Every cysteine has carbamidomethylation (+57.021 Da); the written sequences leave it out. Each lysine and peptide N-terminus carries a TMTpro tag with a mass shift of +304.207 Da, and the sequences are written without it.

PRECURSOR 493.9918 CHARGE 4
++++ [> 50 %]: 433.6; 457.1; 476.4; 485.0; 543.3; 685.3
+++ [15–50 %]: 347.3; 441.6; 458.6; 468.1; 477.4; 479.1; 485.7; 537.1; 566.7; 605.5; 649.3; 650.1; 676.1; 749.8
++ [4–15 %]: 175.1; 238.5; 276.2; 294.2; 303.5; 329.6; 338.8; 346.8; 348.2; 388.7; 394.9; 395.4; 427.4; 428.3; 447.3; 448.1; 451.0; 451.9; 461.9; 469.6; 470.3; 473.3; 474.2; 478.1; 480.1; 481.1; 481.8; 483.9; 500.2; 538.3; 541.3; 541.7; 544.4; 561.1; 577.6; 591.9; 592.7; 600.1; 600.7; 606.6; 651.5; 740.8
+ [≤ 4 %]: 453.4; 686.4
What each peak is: 175.1 y1 +R; 276.2 y2 +T; 347.3 y3 +A; 476.4 y4 +E; 605.5 y5 +E; 591.9 b7(2+); 649.3 b8(2+) +D; 685.3 b9(2+) +A; 457.1 b9(3+); 749.8 b10(2+) +E; 500.2 b10(3+); 543.3 b11(3+) +E; 433.6 b8(3+) or a1; 541.3 b6(2+) or b2-17; 477.4 y4 M+1; 606.6 y5 M+1
Rank 1: RPHCPETDAEEATR (secure)
PTMs: only the fixed ones
Calculated monoisotopic mass: 1971.9393 Da
Precursor error: -0.6 ppm
Matched intensity: 55%
Source protein: General transcription factor 3C polypeptide 1 (Gtf3c1, Q8K284)
Taxon: Mus musculus
Observed mass: 1971.938 Da
Order not shown by the fragments: R1-T7

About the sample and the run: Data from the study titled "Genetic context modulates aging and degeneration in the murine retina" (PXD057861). The specimen is from Mus musculus. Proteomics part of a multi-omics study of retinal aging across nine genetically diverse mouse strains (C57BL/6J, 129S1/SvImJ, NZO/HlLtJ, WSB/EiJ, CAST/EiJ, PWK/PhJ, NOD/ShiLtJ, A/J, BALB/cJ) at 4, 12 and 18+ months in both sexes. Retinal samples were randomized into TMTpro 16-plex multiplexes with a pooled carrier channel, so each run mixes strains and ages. Conditions of this sample: material: retina; mixed conditions: nine mouse strains at 4, 12 and 18 months, both sexes, plus pooled carrier channel. Peptides were generated by digestion with trypsin. Peptides were fragmented with CID and the spectra were recorded on Orbitrap Eclipse. Expect fragment mass errors of up to 0.5 m/z.